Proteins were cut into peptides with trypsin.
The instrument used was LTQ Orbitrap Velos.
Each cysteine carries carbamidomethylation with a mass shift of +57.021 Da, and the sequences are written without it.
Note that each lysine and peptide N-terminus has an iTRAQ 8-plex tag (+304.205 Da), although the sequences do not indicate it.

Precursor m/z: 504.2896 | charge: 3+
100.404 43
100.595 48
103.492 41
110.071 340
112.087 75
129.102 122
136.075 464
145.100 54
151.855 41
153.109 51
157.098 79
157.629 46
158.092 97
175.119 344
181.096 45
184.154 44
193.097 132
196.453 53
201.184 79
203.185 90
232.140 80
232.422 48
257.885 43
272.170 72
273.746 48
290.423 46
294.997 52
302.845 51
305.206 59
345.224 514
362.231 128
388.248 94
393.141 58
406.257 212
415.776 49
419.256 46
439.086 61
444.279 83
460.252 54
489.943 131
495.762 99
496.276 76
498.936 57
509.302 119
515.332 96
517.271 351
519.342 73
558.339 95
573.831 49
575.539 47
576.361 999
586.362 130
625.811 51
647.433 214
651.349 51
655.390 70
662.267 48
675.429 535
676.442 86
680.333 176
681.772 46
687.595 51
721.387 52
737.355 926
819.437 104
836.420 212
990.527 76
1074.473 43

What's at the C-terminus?
The residue is arginine (R).

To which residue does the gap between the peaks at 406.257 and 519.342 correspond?
For a gap of 113.085, the match is leucine or isoleucine (L/I), with residue mass 113.084.

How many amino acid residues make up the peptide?
It has 12 residues.

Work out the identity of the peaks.
175.12 = y1 +R | 232.14 = y2 +G | 345.22 = y3 +I | 460.25 = y4 +D | 517.27 = y5 +G | 680.33 = y6 +Y | 737.36 = y7 +G | 836.42 = y8 +V | 406.26 = b1 +T | 519.34 = b2 +L | 576.36 = b3 +G | 675.43 = b4 +V | 158.09 = y1-NH3 | 647.43 = a4 | 129.10 = internal GV-CO | 157.10 = internal GV | 393.14 = internal GYGD | 112.09 = imm(R-NH3) | 136.08 = imm(Y)

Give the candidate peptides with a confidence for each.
{"TLGVVGYGDIGR": "99%"}

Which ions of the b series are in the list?
b1, b2, b3 and b4.

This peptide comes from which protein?
2-hydroxyacid dehydrogenase (PHATRDRAFT_48946, B7G8Z0), residues 235 to 246.